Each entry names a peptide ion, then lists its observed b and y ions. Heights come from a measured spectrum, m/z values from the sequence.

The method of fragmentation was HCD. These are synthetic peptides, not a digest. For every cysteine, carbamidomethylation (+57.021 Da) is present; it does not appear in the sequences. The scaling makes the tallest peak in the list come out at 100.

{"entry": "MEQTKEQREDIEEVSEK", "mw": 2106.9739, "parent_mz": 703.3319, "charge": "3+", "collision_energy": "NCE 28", "mass_to_charge": [147.11, 261.09, 276.16, 363.19, 389.15, 462.26, 490.20, 580.77, 591.30, 617.30, 638.29, 681.33, 694.83, 745.85, 747.33, 759.35, 809.90, 823.87, 833.43, 860.42, 873.40, 916.92, 924.45, 981.44, 988.97], "rel_int": [23, 31, 6, 17, 14, 15, 6, 3, 5, 4, 31, 62, 6, 31, 14, 15, 43, 39, 18, 81, 25, 16, 100, 19, 39], "ann": ["y(1)", "b(2)", "y(2)", "y(3)", "b(3)", "y(4)", "b(4)", "b(9)(2+)", "y(5)", "y(10)(2+)", "b(10)(2+)", "y(11)(2+)", "b(11)(2+)", "y(12)(2+)", "b(6)", "b(12)(2+)", "y(13)(2+)", "b(13)(2+)", "y(7)", "y(14)(2+)", "b(14)(2+)", "b(15)(2+)", "y(15)(2+)", "b(16)(2+)", "y(16)(2+)"]}

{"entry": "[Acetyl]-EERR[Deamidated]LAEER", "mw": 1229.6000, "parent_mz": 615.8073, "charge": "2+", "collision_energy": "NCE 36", "mass_to_charge": [175.12, 304.16, 433.20, 457.20, 465.76, 504.24, 530.28, 617.33, 798.41, 927.45, 1056.50], "rel_int": [74, 100, 5, 5, 6, 34, 18, 39, 5, 13, 7], "ann": ["y(1)", "y(2)", "y(3)", "b(3)", "y(7)(2+)", "y(4)", "y(8)(2+)", "y(5)", "b(6)", "b(7)", "b(8)"]}

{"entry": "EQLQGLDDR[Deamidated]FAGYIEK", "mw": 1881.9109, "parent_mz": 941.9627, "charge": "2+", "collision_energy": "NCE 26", "mass_to_charge": [147.11, 258.11, 276.16, 371.19, 389.24, 609.32, 680.36, 747.85, 756.87, 813.41, 827.43, 877.44, 1099.54, 1214.57, 1384.67, 1494.69, 1607.77, 1625.82], "rel_int": [37, 90, 82, 39, 55, 77, 22, 40, 12, 63, 81, 49, 62, 73, 100, 23, 23, 16], "ann": ["y(1)", "b(2)", "y(2)", "b(3)", "y(3)", "y(5)", "y(6)", "b(13)(2+)", "y(13)(2+)", "y(14)(2+)", "y(7)", "y(15)(2+)", "y(9)", "y(10)", "y(12)", "b(13)", "b(14)", "y(14)"]}

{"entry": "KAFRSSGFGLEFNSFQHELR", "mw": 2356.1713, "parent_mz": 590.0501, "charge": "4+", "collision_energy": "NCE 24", "mass_to_charge": [175.12, 277.66, 288.20, 417.25, 441.24, 458.74, 469.75, 510.26, 515.76, 526.29, 554.30, 589.29, 590.81, 647.65, 653.81, 664.34, 682.36, 690.67, 710.35, 720.02, 721.36, 738.87, 743.70, 764.88, 829.43, 838.41, 881.46, 902.44, 916.46], "rel_int": [1, 1, 6, 1, 3, 1, 1, 1, 3, 7, 7, 12, 100, 1, 8, 4, 6, 7, 4, 11, 1, 5, 38, 5, 3, 2, 1, 1, 2], "ann": ["y(1)", "y(4)(2+)", "y(2)", "y(3)", "b(8)(2+)", "y(7)(2+)", "b(9)(2+)", "b(14)(3+)", "y(8)(2+)", "b(10)(2+)", "y(4)", "y(9)(2+)", "b(11)(2+)", "b(17)(3+)", "y(10)(2+)", "b(12)(2+)", "y(5)", "b(18)(3+)", "y(11)(2+)", "y(18)(3+)", "b(13)(2+)", "y(12)(2+)", "y(19)(3+)", "b(14)(2+)", "y(6)", "b(15)(2+)", "b(8)", "b(16)(2+)", "y(7)"]}

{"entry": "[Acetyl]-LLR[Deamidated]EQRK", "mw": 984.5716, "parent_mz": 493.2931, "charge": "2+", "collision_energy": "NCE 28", "mass_to_charge": [147.11, 269.19, 303.21, 359.20, 415.75, 431.27, 560.32, 717.40, 830.48, 839.47], "rel_int": [11, 26, 6, 19, 58, 27, 100, 38, 22, 2], "ann": ["y(1)", "b(2)", "y(2)", "y(5)(2+)", "y(6)(2+)", "y(3)", "y(4)", "y(5)", "y(6)", "b(6)"]}

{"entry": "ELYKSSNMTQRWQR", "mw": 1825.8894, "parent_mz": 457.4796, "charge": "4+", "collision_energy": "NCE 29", "mass_to_charge": [175.12, 243.13, 292.16, 303.18, 387.21, 437.74, 474.57, 503.26, 528.93, 560.28, 603.79, 621.32, 647.31, 711.36], "rel_int": [9, 2, 12, 2, 27, 74, 17, 38, 21, 35, 13, 9, 100, 9], "ann": ["y(1)", "b(2)", "y(6)(3+)", "y(2)", "y(5)(2+)", "y(6)(2+)", "y(11)(3+)", "y(7)(2+)", "y(12)(3+)", "y(8)(2+)", "y(9)(2+)", "b(5)", "y(10)(2+)", "y(11)(2+)"]}

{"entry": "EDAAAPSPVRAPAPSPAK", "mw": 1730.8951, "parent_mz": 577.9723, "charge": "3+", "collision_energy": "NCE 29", "mass_to_charge": [245.08, 315.20, 316.11, 387.15, 458.19, 499.29, 545.82, 589.34, 637.86, 673.38, 708.90, 744.42, 801.93, 1090.64], "rel_int": [6, 5, 5, 3, 3, 3, 13, 7, 100, 30, 16, 12, 3, 3], "ann": ["b(2)", "y(3)", "b(3)", "b(4)", "b(5)", "y(5)", "y(11)(2+)", "y(12)(2+)", "y(13)(2+)", "y(14)(2+)", "y(15)(2+)", "y(16)(2+)", "y(17)(2+)", "y(11)"]}

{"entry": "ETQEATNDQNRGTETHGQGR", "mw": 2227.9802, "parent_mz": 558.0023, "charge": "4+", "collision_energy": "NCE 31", "mass_to_charge": [175.12, 231.10, 232.14, 277.64, 328.17, 359.16, 360.20, 392.69, 404.87, 417.22, 447.55, 471.72, 485.89, 488.20, 523.91, 549.77, 554.28, 557.59, 559.24, 581.27, 606.80, 624.28, 666.97, 670.82, 728.34, 784.37, 785.36, 835.88, 871.40, 935.92, 942.44], "rel_int": [1, 5, 2, 15, 23, 3, 2, 1, 2, 28, 11, 2, 12, 1, 38, 4, 13, 100, 1, 83, 7, 25, 2, 16, 20, 3, 24, 15, 10, 2, 1], "ann": ["y(1)", "b(2)", "y(2)", "y(5)(2+)", "y(6)(2+)", "b(3)", "y(3)", "y(7)(2+)", "y(11)(3+)", "y(4)", "y(12)(3+)", "y(9)(2+)", "y(13)(3+)", "b(4)", "y(14)(3+)", "y(10)(2+)", "y(5)", "y(15)(3+)", "b(5)", "y(16)(3+)", "y(11)(2+)", "y(17)(3+)", "y(18)(3+)", "y(12)(2+)", "y(13)(2+)", "y(7)", "y(14)(2+)", "y(15)(2+)", "y(16)(2+)", "y(17)(2+)", "y(9)"]}

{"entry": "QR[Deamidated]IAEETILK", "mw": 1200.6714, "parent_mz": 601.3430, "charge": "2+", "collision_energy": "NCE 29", "mass_to_charge": [147.11, 260.20, 286.15, 373.28, 399.24, 402.23, 458.77, 474.33, 537.31, 603.37, 732.41, 803.45, 829.41, 916.53, 1073.62], "rel_int": [17, 20, 11, 6, 4, 3, 9, 12, 1, 29, 42, 100, 1, 80, 1], "ann": ["y(1)", "y(2)", "b(2)", "y(3)", "b(3)", "y(7)(2+)", "y(8)(2+)", "y(4)", "y(9)(2+)", "y(5)", "y(6)", "y(7)", "b(7)", "y(8)", "y(9)"]}

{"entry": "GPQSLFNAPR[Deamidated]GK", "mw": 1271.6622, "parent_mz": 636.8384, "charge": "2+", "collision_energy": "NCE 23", "mass_to_charge": [147.11, 155.08, 204.13, 283.14, 361.22, 370.17, 458.27, 483.26, 529.31, 559.80, 608.33, 630.32, 643.35, 744.37, 790.42, 815.40, 903.50, 990.54, 1069.54, 1118.60, 1126.56], "rel_int": [3, 7, 23, 14, 3, 15, 55, 27, 24, 6, 9, 12, 39, 6, 100, 15, 21, 40, 6, 9, 1], "ann": ["y(1)", "b(2)", "y(2)", "b(3)", "y(3)", "b(4)", "y(4)", "b(5)", "y(5)", "y(10)(2+)", "y(11)(2+)", "b(6)", "y(6)", "b(7)", "y(7)", "b(8)", "y(8)", "y(9)", "b(10)", "y(10)", "b(11)"]}

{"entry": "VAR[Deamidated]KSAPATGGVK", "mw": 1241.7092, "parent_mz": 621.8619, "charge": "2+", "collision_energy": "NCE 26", "mass_to_charge": [147.11, 171.11, 246.18, 303.20, 328.20, 360.22, 456.29, 458.27, 461.27, 499.27, 532.31, 536.81, 543.32, 548.81, 572.33, 614.36, 629.36, 700.40, 787.43, 883.50, 915.53, 997.54, 1072.61, 1096.61], "rel_int": [10, 25, 1, 1, 42, 4, 7, 25, 5, 4, 1, 58, 7, 1, 34, 16, 45, 23, 100, 1, 87, 4, 1, 5], "ann": ["y(1)", "b(2)", "y(2)", "y(3)", "b(3)", "y(4)", "b(4)", "y(10)(2+)", "y(5)", "b(11)(2+)", "y(6)", "y(11)(2+)", "b(5)", "b(12)(2+)", "y(12)(2+)", "b(6)", "y(7)", "y(8)", "y(9)", "b(9)", "y(10)", "b(11)", "y(11)", "b(12)"]}

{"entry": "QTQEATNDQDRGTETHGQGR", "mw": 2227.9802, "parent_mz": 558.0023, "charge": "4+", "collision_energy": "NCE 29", "mass_to_charge": [230.11, 277.64, 328.17, 417.22, 447.88, 486.22, 524.24, 557.92, 558.25, 581.60, 607.29, 624.61, 667.30, 671.32, 728.83, 785.85, 836.38, 871.89, 936.41], "rel_int": [15, 11, 14, 22, 13, 18, 41, 88, 100, 79, 5, 30, 4, 11, 19, 19, 6, 6, 5], "ann": ["b(2)", "y(5)(2+)", "y(6)(2+)", "y(4)", "y(12)(3+)", "y(13)(3+)", "y(14)(3+)", "y(15)(3+)", "b(5)", "y(16)(3+)", "y(11)(2+)", "y(17)(3+)", "y(18)(3+)", "y(12)(2+)", "y(13)(2+)", "y(14)(2+)", "y(15)(2+)", "y(16)(2+)", "y(17)(2+)"]}

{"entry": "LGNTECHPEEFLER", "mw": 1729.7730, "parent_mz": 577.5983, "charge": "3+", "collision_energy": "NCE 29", "mass_to_charge": [171.11, 175.12, 285.16, 304.16, 460.23, 528.76, 564.31, 608.77, 673.30, 693.36, 723.82, 780.84, 809.35, 919.45, 1056.51, 1216.54], "rel_int": [10, 6, 2, 2, 7, 2, 2, 13, 10, 5, 25, 34, 100, 31, 7, 1], "ann": ["b(2)", "y(1)", "b(3)", "y(2)", "y(7)(2+)", "y(8)(2+)", "y(4)", "y(9)(2+)", "y(10)(2+)", "y(5)", "y(11)(2+)", "y(12)(2+)", "y(13)(2+)", "y(7)", "y(8)", "y(9)"]}

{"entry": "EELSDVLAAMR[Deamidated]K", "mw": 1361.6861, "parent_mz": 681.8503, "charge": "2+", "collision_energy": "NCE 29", "mass_to_charge": [147.11, 259.09, 304.20, 372.18, 435.24, 506.28, 574.24, 577.31, 690.40, 786.39, 789.47, 904.49, 928.46, 991.52, 1104.61], "rel_int": [19, 100, 17, 16, 24, 40, 9, 77, 88, 3, 35, 46, 3, 85, 41], "ann": ["y(1)", "b(2)", "y(2)", "b(3)", "y(3)", "y(4)", "b(5)", "y(5)", "y(6)", "b(7)", "y(7)", "y(8)", "b(9)", "y(9)", "y(10)"]}